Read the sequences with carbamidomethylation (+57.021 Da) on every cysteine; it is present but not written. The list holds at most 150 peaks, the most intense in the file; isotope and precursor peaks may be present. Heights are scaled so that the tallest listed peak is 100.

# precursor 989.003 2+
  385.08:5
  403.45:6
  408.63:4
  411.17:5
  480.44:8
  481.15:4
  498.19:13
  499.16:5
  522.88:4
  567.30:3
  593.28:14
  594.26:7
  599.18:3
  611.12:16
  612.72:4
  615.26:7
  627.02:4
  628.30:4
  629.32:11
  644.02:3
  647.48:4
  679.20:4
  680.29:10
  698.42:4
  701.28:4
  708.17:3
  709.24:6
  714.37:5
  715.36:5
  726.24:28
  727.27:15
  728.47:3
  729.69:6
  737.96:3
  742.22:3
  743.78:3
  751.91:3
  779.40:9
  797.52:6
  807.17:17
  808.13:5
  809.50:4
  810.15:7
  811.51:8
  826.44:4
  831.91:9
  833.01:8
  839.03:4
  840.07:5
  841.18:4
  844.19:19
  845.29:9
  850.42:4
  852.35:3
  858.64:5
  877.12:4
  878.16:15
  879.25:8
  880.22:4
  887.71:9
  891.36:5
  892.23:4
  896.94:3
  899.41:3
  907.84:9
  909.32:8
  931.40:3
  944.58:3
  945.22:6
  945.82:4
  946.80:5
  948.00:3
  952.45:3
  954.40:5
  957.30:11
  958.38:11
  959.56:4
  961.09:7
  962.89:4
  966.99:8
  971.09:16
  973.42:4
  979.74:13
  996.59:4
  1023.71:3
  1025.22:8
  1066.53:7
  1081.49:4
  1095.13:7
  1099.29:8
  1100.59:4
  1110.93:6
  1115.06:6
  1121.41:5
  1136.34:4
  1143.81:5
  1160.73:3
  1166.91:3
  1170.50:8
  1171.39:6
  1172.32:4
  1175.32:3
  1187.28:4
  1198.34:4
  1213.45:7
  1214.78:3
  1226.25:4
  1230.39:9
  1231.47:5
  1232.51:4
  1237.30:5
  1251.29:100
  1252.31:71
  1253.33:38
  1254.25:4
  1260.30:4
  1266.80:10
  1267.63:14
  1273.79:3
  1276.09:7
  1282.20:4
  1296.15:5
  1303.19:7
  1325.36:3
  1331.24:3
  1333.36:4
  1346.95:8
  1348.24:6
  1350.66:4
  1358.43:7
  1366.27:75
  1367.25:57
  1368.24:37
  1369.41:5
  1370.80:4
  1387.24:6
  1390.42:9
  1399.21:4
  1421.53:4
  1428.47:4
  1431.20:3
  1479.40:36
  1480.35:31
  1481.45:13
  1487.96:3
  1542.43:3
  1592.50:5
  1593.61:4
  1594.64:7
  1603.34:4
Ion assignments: 1251.29 (y10), 1366.27 (y11), 1252.31 (y10 isotope), 1367.25 (y11 isotope), 1479.40 (y12), 1480.35 (y12 isotope), 726.24 (b7), 844.19 (y14-H2O^2+), 807.17 (y6), 611.12 (b6), 878.16 (y7), 727.27 (b7 isotope), 593.28 (b6-H2O), 979.74 (precursor-H2O^2+), 498.19 (b5), 887.71 (y15-H2O^2+), 1099.29 (b10), 1025.22 (y8), 879.25 (y7 isotope), 1170.50 (b11), 594.26 (b6-H2O isotope), 1171.39 (b11 isotope), 499.16 (b5 isotope), 1592.50 (y13), 808.13 (y6 isotope), 1593.61 (y13 isotope), 708.17 (b7-H2O)
Interpretation: LASLLIDPEFAQEM[+15.9949]VER - 99%
Monoisotopic mass: 1975.9925 Da
Cleavages seen: 7 of 16
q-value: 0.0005
Protein match: 6-phosphogluconate dehydrogenase, decarboxylating (KP509_32G075900, A0A8T2QV89)
Protein's organism: Ceratopteris richardii
Neutral mass: 1975.991 Da
Order not shown by the fragments: L1-L4, P8-E9, Q12-R17

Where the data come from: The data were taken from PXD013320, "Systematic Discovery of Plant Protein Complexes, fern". Organism: Ceratopteris richardii. Native protein complexes of fern (Ceratopteris richardii) frond extract were separated by size exclusion chromatography to profile co-fractionating proteins. Runs are consecutive fractions of a single separation, with no treatment comparison. Sample conditions: run type: fraction series; material: frond extract; extract: native extract, size exclusion chromatography. The sample was digested using trypsin. The instrument used was Orbitrap Fusion. Fragment tolerance: 0.5 m/z.